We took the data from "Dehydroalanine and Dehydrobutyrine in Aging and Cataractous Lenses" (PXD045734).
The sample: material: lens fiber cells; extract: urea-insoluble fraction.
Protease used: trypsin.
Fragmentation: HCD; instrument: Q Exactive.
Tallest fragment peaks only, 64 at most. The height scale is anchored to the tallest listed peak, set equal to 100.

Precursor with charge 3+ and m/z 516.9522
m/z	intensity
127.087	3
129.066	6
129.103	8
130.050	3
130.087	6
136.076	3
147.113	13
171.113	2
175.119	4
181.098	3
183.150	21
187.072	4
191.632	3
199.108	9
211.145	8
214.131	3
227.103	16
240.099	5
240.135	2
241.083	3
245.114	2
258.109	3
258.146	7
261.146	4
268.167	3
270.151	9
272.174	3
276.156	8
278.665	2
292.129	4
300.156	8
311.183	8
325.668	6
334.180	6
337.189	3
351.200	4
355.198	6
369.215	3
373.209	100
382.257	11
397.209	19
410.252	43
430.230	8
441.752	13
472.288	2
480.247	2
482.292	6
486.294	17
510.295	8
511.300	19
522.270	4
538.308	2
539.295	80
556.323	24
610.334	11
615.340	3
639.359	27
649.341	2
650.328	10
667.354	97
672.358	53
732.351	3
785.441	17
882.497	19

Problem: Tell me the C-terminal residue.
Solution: Lysine, written K.

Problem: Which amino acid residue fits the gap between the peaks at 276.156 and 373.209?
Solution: Measured gap 97.053 versus residue mass 97.053: a match to proline (P).

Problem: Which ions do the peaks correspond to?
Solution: y1 +K 147.113, y2 +E 276.156, y3 +P 373.209, y4 +I 486.294, y5 +E 615.340, y6 +G 672.358, y7 +L 785.441, y8 +P 882.497, y8^2 441.752, b1 +[+57.0215]-R 214.131, b2 +P 311.183, b3 +V 410.252, b4 +E 539.295, b4^2 270.151, b5 +Q 667.354, b5^2 334.180, y1-H2O 129.103, y1-NH3 130.087, y2-H2O 258.146, y3-H2O 355.198, b4-NH3 522.270, b4-H2O^2 261.146, b5-H2O 649.341, b5-NH3 650.328, b5-NH3^2 325.668, a3 382.257, a4 511.300, a5 639.359, internal LG 171.113, internal PL-CO 183.150, internal GE 187.072, internal PE-CO 199.108, internal PL 211.145, internal PE 227.103, internal EQ-H2O 240.099, internal EQ 258.109, internal PLG 268.167, internal LGE 300.156, internal PLGE 397.209, internal PLGEI 510.295

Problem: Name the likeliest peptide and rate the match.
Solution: [+57.0215]-RPVEQPLGEIPEK
Certainty: 90%

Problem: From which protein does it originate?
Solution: Gap junction alpha-8 protein (GJA8, P48165), residues 238 to 250.

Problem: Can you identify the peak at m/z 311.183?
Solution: Peak m/z 311.183 -> b2: the first 2 residues (RP), charge 1+.

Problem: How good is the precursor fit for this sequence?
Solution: The m/z calculates to 516.9509, so the error is +2.6 ppm.

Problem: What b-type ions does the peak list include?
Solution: b1, b2, b3, b4 and b5.